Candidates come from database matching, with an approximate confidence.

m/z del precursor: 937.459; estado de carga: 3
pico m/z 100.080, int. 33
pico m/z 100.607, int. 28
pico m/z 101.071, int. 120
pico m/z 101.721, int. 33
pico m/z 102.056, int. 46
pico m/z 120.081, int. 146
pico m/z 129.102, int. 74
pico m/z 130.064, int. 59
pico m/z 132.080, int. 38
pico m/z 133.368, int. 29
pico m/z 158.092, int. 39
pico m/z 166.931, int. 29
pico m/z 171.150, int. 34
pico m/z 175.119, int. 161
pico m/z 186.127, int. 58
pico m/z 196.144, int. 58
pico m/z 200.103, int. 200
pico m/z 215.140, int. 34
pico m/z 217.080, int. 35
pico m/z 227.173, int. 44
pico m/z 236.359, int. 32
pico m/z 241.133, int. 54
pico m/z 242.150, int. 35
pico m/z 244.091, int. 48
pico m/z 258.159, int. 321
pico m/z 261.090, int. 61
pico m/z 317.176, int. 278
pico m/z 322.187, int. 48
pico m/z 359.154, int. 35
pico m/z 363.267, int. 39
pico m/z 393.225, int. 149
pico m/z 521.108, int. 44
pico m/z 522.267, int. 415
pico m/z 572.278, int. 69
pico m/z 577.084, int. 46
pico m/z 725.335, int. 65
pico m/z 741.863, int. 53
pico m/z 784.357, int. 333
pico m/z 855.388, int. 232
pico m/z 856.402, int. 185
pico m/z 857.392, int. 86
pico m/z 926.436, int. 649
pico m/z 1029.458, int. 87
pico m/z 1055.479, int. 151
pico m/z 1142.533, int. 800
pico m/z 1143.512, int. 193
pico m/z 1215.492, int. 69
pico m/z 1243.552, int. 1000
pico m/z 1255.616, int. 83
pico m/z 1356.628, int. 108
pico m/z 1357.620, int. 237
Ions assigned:
* 175.119 = y1
* 322.187 = y2
* 393.225 = y3
* 522.267 = y4
* 784.357 = y6
* 855.388 = y7
* 926.436 = y8
* 1055.479 = y9
* 1243.552 = y11
* 1356.628 = y12
* 1029.458 = b8
* 1142.533 = b9
* 1255.616 = b10
* 158.092 = y1-NH3
* 258.159 = a2
* 200.103 = internal AQ
* 215.140 = internal IT
* 217.080 = internal SE
* 227.173 = internal LL
* 242.150 = internal QI
* 244.091 = internal NE
* 359.154 = internal SEAA
* 101.071 = immonium Q
* 102.056 = immonium E
* 120.081 = immonium F
Potential peptides: {"WVNEKNEELLAQITSEAAFDEAFR": "99%"}
Matched intensity: 73%
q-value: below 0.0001
Protein match: Solute-binding protein family 5 domain-containing protein (HMPREF9195_01701, A0AA87NNS8)
Position in protein: 528-551

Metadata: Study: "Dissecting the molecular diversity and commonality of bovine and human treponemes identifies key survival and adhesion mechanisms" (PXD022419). Cleavage enzyme: trypsin. The experiment used Q Exactive as its mass spectrometer.